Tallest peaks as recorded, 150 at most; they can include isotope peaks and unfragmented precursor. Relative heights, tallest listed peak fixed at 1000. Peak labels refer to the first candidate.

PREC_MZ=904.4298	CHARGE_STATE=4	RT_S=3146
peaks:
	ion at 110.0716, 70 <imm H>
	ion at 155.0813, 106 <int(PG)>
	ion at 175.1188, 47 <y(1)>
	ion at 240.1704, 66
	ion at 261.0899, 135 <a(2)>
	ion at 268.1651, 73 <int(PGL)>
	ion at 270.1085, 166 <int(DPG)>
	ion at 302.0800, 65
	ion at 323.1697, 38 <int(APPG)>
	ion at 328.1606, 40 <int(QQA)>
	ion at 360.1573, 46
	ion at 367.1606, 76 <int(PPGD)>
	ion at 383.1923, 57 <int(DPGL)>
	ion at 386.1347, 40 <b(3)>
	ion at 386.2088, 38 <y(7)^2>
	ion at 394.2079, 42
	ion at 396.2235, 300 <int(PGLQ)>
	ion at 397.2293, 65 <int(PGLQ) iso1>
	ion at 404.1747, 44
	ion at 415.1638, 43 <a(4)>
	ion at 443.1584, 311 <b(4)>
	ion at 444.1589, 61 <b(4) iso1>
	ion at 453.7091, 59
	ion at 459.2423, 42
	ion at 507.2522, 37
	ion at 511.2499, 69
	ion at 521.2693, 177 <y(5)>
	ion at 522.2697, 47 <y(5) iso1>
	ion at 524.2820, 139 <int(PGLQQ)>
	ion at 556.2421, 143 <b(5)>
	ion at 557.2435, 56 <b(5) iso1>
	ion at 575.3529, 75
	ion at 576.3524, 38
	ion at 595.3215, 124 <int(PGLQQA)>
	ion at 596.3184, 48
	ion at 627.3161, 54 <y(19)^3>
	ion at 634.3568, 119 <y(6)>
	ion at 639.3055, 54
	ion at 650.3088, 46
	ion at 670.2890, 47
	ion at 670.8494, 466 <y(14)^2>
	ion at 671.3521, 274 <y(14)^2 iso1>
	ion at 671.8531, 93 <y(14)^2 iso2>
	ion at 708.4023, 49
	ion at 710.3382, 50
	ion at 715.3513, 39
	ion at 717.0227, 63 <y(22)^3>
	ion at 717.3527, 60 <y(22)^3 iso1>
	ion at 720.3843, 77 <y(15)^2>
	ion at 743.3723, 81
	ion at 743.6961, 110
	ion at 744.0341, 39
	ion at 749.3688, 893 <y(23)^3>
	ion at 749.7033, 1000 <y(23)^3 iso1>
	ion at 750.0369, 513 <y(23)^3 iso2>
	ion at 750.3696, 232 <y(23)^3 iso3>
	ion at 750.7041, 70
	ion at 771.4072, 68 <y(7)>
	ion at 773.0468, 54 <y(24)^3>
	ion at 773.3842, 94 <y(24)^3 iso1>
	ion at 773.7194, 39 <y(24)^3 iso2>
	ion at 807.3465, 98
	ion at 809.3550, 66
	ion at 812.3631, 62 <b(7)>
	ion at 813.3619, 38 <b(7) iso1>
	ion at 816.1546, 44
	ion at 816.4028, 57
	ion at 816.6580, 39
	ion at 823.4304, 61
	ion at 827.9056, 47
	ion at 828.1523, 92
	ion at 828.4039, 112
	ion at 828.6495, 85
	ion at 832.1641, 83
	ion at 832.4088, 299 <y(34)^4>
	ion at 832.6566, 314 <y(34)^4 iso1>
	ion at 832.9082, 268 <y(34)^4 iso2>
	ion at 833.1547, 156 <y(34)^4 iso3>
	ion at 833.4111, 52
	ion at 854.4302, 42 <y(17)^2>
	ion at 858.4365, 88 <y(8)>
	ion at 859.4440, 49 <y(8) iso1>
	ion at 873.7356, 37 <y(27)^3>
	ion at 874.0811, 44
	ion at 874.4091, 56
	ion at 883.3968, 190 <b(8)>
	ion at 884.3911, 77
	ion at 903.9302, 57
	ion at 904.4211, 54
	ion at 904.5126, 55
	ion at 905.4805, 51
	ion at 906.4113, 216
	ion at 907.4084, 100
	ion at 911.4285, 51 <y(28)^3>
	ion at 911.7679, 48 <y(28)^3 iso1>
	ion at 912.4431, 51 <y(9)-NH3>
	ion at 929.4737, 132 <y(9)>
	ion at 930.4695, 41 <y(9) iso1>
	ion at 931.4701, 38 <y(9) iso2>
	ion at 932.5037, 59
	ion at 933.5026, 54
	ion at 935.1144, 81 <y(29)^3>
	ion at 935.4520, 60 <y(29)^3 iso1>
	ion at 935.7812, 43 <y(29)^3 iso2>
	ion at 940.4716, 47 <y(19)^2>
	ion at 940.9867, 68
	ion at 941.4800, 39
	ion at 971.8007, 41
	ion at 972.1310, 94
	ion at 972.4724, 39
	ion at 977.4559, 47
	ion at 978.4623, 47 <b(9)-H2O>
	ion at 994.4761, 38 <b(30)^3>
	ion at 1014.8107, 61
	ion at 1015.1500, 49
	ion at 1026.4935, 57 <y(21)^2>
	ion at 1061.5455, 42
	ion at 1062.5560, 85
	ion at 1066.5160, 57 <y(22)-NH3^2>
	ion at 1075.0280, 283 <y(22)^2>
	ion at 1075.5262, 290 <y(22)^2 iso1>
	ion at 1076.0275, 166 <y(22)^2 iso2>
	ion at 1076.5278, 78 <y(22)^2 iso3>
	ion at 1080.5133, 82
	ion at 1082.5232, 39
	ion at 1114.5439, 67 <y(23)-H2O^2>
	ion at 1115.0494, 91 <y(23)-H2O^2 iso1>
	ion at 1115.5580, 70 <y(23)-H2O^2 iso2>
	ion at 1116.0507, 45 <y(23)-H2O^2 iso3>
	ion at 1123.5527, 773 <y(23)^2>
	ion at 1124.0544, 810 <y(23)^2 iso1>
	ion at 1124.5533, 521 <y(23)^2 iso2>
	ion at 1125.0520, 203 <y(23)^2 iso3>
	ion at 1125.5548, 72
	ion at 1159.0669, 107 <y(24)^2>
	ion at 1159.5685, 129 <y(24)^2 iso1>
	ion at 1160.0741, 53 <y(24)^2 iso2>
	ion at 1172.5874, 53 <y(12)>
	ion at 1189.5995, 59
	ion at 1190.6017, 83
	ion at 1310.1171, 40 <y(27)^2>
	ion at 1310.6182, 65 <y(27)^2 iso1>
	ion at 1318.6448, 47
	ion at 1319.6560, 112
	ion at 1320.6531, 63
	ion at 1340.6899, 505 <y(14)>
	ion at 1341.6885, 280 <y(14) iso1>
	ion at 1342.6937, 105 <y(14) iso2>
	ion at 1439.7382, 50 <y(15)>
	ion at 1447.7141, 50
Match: [Acetyl]-MDPGLQQALNGMAPPGDTAMHVPAGSVASHLGTTSR
Chance of being right: 99%
Precursor mass error: -4.8 ppm
Share of listed intensity explained: 77%
Bonds covered: 22 of 35
Protein match: Tumor necrosis factor ligand superfamily member 8 (TNFSF8, P32971)
Location: 1-36
Taxon: Homo sapiens
Precursor neutral mass: 3613.690 Da

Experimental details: The sample analysed here came from Homo sapiens. Cleaved with trypsin. For these spectra the fragmentation method was HCD.